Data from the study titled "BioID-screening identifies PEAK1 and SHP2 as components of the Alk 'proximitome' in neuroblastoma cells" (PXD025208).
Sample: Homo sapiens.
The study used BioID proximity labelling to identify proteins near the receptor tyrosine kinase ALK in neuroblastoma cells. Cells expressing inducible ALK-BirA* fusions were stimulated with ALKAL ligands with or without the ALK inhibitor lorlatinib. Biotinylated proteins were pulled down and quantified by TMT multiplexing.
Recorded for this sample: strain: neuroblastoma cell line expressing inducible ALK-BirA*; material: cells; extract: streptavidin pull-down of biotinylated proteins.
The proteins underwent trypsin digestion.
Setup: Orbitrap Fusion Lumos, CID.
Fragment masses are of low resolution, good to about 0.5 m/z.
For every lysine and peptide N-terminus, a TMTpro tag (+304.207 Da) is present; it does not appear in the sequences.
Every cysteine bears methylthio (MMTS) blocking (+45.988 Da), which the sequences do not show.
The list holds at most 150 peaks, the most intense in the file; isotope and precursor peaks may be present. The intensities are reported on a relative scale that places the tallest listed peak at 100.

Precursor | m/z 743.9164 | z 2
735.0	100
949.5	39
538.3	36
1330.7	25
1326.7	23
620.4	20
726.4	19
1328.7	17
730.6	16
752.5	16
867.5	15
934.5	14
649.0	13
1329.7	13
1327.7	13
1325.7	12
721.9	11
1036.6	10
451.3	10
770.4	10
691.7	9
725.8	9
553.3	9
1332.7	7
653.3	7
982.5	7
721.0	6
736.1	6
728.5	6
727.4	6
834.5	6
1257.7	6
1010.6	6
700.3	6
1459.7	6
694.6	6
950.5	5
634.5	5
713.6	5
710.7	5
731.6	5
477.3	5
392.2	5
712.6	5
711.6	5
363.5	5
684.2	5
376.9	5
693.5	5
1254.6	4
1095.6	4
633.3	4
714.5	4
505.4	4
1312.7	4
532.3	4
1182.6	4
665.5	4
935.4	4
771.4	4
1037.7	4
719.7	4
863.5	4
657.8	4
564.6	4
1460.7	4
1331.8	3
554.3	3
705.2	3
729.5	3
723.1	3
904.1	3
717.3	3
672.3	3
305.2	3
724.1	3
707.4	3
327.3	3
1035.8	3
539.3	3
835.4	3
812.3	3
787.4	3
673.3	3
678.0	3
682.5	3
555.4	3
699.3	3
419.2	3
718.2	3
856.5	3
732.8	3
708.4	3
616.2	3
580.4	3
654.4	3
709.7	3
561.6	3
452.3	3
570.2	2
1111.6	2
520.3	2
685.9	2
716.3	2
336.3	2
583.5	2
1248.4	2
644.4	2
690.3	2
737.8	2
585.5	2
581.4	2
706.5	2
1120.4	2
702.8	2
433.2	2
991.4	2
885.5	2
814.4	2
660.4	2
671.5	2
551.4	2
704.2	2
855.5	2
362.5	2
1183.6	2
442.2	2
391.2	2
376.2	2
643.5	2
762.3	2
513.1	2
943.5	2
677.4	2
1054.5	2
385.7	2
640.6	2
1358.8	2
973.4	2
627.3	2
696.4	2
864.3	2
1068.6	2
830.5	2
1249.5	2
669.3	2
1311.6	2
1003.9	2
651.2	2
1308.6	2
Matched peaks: b(1) = 392.2 | y(1) = 451.3 | y(1) M+1 = 452.3 | a(2) = 477.3 | b(2) = 505.4 | y(2) = 538.3 | y(2) M+1 = 539.3 | b(3) = 620.4 | y(3) = 653.3 | y(3) M+1 = 654.4 | p-H2O^2 = 735.0 | y(4) = 752.5 | b(5) = 834.5 | b(5) M+1 = 835.4 | y(5) = 867.5 | b(6) = 949.5 | b(6) M+1 = 950.5 | y(6) = 982.5 | b(7) = 1036.6 | b(7) M+1 = 1037.7 | y(7) = 1095.6
Putative IDs:
- SIDDVDSK [0.99]
Precursor mass error: +0.7 ppm
Protein's organism: Homo sapiens